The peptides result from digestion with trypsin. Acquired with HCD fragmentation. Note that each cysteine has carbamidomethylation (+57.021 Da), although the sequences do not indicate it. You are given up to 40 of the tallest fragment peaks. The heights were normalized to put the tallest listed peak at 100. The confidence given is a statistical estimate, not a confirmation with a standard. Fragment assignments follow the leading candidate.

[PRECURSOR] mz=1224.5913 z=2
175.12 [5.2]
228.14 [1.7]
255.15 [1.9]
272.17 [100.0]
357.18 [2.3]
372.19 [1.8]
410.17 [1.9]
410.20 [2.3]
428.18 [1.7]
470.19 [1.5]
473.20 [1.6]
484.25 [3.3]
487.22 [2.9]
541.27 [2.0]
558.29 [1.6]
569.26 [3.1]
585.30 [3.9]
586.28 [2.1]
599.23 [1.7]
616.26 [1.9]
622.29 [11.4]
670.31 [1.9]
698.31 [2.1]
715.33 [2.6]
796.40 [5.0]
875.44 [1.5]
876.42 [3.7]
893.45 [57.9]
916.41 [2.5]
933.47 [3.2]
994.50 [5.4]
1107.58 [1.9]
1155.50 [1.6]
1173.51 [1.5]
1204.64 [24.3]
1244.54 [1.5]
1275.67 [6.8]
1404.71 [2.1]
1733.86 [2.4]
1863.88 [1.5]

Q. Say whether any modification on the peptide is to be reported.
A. Yes, the peptide is modified: deamidation on Q12.

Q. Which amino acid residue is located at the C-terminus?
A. R = arginine.

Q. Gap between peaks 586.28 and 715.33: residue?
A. The two peaks differ by 129.05; this matches glutamate (E), residue mass 129.04.

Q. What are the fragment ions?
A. y1 175.12, y2 272.17, y4 484.25, y5 585.30, y7 796.40, y8 893.45, y9 994.50, y10 1107.58, y11 1204.64, y12 1275.67, y13 1404.71, y17 1733.86, b5 473.20, b6 586.28, b7 715.33, b10 916.41, b12 1173.51, b13 1244.54, b19 1863.88, y2-17 255.15, y8-18 875.44, y8-17 876.42, b6-17 569.26, b7-17 698.31, b12-18 1155.50, a6 558.29, internal NL 228.14, internal NLE 357.18, internal GSNL 372.19, internal TPPN 410.20, internal NTPD 428.18, internal PPNTPD 622.29

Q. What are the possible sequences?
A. VDGSNLEGGSQQ(+0.98)APLTPPNTPDPR 95%

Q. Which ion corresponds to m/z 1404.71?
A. mz=1404.71; ion=y13; description=the last 13 residues (QAPLTPPNTPDPR), charge 1+